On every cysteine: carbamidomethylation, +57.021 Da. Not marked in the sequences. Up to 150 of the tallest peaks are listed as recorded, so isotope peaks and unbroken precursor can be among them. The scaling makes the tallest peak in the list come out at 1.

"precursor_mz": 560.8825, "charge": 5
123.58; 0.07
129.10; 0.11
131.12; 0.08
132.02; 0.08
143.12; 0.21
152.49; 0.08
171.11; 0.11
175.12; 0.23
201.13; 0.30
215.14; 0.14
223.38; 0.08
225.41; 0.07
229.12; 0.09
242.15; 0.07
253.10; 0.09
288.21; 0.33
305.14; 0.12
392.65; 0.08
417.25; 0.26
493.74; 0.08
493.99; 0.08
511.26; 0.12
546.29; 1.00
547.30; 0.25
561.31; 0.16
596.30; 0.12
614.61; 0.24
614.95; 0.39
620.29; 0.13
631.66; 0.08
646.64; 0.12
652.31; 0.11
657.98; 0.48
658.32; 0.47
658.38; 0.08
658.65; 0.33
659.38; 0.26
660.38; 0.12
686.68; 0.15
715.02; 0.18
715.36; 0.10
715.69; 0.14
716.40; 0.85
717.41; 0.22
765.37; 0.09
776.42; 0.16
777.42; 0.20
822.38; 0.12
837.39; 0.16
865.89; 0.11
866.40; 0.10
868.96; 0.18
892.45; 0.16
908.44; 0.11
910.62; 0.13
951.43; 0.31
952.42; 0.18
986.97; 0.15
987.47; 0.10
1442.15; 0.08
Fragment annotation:
ion	m/z
y(1)	175.12
y(2)	288.21
y(3)	417.25
y(4)	546.29
y(5)	659.38
y(6)	716.40
y(15)++	868.96
b(2)	242.15
b(5)++	305.14
b(8)	822.38
b(9)	951.43
b(18)+++	657.98
int(LG-CO)	143.12
int(LG)	171.11
int(DL-CO)	201.13
int(DL)	229.12
int(DH)	253.10
y(4) M+1	547.30
b(18)+++ M+1	658.32
b(18)+++ M+2	658.65
y(5) M+1	660.38
y(6) M+1	717.41
b(9) M+1	952.42
Interpretation: IQDHDAAAELAELRHDADLGLEELR
ID confidence: firm
Competing matches: none found
Formula: C118H190N36O43; Calculated mass: 2799.3787 Da; Error: -0.9 ppm; Share of listed intensity explained: 59%; Cleavages seen: 12 of 24; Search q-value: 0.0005; From protein: Helicase domino (LOC113504683, A0A7E5WQ72); Residues: 413-437; Measured neutral mass: 2799.376 Da; Residues the ladder does not order: I1-Q2, D3-D5, A11-D18

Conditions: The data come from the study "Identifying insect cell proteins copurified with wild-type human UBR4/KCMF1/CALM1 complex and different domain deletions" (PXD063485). The biological material was derived from Trichoplusia ni. Recorded for this sample: strain: High Five cells; material: purified recombinant human UBR4/KCMF1/CALM1 complex with copurified insect proteins; extract: HisTrap affinity and size-exclusion purification. Enzyme used for proteolysis: trypsin. Mass spectrometer: Orbitrap Exploris 480. Fragmentation method: HCD.